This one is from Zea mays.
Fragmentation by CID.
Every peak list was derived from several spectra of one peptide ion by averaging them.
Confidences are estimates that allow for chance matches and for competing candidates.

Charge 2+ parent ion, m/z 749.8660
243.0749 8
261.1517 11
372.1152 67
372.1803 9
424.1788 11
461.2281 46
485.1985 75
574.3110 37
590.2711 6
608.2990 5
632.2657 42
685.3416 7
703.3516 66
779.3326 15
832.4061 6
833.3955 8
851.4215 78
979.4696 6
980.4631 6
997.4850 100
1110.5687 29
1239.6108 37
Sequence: C[+57.0215]VELFFEIAENK
Confidence: very strong
Next best: n/a
Calculated mass: 1497.7174 Da | Share of listed intensity explained: 56% | Order not fixed by the main ion series: C1-V2, A9-E10, N11-K12
Identified fragments:
y2+	261.15
y3-H2O+	372.18
int. FFE	424.18
y4+	461.23
y5+	574.31
y6-H2O+	685.34
y6+	703.35
y7-H2O+	832.41
y7-NH3+	833.40
y8-H2O+	979.47
y8-NH3+	980.46
y8+	997.49
y9+	1110.57
y10+	1239.61